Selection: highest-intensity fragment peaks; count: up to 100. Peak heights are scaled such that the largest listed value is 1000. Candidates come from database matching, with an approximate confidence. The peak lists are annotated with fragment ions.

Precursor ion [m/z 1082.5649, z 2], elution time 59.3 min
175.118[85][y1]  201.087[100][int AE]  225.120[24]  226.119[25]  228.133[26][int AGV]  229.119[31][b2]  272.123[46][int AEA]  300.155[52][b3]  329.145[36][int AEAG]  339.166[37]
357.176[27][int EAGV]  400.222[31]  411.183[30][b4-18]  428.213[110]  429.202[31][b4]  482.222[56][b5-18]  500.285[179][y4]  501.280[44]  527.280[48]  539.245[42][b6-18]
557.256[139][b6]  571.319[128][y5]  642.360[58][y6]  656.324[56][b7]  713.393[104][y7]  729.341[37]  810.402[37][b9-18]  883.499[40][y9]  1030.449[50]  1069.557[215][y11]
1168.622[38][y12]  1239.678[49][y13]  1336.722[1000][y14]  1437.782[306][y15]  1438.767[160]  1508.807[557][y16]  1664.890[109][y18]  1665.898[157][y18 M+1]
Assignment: EVAEAGVATPAVGEAVAAAPVER 99%
Mods: none; Elemental formula: C93H154N26O33; Share of listed intensity explained: 87%; Backbone bonds with an ion: 17 of 22; Protein: RRM domain-containing protein (PANT1444_LOCUS1263, A0A7S0HCA2); Protein positions: 160-182; Order taken from the database: E1-V2, G13-E14, A15-V16, P20-E22

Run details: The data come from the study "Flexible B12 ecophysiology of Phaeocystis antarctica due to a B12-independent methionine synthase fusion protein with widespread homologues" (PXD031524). This one is from Phaeocystis antarctica. Enzyme: trypsin. The data come from Q Exactive.